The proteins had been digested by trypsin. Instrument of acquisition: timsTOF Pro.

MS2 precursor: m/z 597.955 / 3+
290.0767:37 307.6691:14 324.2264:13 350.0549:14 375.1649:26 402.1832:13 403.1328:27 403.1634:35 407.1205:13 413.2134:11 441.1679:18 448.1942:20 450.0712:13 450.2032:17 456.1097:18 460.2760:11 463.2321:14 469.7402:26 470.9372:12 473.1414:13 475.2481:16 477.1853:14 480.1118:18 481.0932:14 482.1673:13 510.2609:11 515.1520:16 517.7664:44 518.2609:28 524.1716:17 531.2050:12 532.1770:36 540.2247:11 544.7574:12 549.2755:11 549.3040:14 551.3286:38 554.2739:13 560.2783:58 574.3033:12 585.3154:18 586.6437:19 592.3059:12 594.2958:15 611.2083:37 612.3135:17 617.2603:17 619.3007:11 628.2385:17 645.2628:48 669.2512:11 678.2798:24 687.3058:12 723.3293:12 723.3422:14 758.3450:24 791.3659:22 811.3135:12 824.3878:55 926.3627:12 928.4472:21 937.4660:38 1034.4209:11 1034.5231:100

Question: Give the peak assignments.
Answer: y4 = 560.2783 | y5 +Y = 723.3422 | y6 +T = 824.3878 | y7 +L = 937.4660 | y8 +P = 1034.5231 | y8^2 = 517.7664 | y9^2 +L = 574.3033 | b3 +NQC[Carbamidomethyl] = 403.1328 | b4 +E = 532.1770 | b5 +L = 645.2628 | b6 +L = 758.3450 | b4-NH3 = 515.1520 | b5-NH3 = 628.2385 | int(LLP) = 324.2264 | int(C[Carbamidomethyl]EL) = 403.1634 | int(YHF) = 448.1942 | int(PLTY) = 475.2481 | int(PLTYH) = 612.3135

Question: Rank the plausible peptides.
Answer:
- NQC[Carbamidomethyl]ELLPLTYHFEK (0.99)

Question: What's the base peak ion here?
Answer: The annotation at m/z 1034.5231 is y8, which stands for the last 8 residues (PLTYHFEK), charge 1+.

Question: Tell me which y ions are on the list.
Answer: y4, y5, y6, y7, y8 and y9.